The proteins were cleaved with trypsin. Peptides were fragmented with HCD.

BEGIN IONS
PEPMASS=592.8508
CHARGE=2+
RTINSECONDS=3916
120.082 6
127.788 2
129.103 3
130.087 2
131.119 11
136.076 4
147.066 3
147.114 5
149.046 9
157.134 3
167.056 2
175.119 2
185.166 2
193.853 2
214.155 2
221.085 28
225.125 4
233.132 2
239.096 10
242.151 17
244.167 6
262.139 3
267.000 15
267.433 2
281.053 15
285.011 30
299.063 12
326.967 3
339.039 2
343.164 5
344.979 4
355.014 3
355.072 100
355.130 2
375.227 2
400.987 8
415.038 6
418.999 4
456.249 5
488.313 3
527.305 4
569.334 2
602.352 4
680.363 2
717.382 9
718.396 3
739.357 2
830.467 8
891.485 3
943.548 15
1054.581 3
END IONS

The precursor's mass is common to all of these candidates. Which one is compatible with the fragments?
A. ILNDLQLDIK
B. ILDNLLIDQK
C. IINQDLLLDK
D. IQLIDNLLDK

Final answer: D, IQLIDNLLDK. The matched b and y ions number 5 for A, 3 for B, 4 for C and 9 for D.

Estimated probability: 99%
Identified fragments:
147.114,y1
262.139,y2
375.227,y3
488.313,y4
602.352,y5
717.382,y6
830.467,y7
943.548,y8
242.151,b2
129.103,y1-H2O
130.087,y1-NH3
1054.581,y9-NH3
527.305,y9-H2O²⁺
225.125,b2-NH3
680.363,b6-NH3
214.155,a2
343.164,IDN internal
456.249,LIDN internal